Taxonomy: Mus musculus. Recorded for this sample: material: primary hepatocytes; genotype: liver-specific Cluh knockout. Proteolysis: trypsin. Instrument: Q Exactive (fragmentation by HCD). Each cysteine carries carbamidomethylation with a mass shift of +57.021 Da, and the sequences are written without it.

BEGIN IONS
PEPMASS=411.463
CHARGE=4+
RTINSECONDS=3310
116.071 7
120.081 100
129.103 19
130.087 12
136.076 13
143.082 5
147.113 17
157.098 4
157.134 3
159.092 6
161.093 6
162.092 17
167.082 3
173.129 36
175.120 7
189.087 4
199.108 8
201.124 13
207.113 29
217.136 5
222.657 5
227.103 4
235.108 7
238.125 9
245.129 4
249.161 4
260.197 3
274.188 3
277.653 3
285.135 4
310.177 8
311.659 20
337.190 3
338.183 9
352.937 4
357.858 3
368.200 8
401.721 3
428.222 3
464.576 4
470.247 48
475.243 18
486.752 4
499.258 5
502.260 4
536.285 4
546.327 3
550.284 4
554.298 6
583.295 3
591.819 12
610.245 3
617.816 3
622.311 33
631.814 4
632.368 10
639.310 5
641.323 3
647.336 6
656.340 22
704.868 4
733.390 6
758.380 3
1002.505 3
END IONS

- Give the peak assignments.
  120.081: F immonium, 129.103: y1-H2O, 130.087: y1-NH3, 136.076: Y immonium, 147.113: y1, 199.108: internal PE-CO, 207.113: a2, 217.136: internal PF-CO, 227.103: internal PE, 235.108: b2, 245.129: internal PF, 277.653: y4++, 310.177: y2, 352.937: y11++++, 470.247: y11+++, 499.258: y12+++, 536.285: y4-H2O, 554.298: y4, 591.819: y9++, 647.336: y10-H2O++, 656.340: y10++, 704.868: y11++

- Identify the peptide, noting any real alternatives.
  FSPENTRKEPFYK
Reliability: almost certain